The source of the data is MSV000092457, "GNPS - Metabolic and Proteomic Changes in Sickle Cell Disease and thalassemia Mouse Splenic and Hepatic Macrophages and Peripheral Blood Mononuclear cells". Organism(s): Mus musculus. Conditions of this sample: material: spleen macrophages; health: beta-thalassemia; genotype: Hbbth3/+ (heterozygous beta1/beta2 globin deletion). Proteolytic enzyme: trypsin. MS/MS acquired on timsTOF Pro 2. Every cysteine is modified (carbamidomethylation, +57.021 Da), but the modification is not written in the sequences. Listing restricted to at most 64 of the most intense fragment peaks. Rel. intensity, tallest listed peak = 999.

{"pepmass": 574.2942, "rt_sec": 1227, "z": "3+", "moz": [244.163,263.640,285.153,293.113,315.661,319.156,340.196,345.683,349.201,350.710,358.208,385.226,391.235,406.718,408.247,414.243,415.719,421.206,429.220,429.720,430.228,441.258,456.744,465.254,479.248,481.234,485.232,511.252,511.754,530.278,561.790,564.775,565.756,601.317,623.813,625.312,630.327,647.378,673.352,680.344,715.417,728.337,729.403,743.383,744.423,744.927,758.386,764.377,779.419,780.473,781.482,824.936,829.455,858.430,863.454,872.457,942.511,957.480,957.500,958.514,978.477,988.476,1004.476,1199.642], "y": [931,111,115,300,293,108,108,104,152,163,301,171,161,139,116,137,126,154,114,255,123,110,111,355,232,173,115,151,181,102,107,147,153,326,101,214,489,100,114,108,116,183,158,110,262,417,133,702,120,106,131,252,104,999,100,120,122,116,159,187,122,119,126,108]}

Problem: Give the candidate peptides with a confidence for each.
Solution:
1. ERKESLDVYELDPK	high

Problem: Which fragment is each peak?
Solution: y(2) 244.16; int. YE 293.11; b(5) 2+ 315.66; b(3) 414.24; b(7)-NH3 2+ 421.21; b(7) 2+ 429.72; b(8) 2+ 479.25; y(8)-NH3 2+ 481.23; y(5) 601.32; b(10) 2+ 625.31; b(5) 630.33; y(6) 764.38; b(7) 858.43; y(7) 863.45; b(8) 957.50; y(8) 978.48

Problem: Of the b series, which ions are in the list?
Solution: b3, b5, b7, b8 and b10.

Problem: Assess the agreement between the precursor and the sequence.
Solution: Since the calculated m/z is 574.2966, the error works out to -4.2 ppm.

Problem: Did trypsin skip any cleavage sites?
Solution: Yes, 2; the enzyme did not cut after R2 and K3.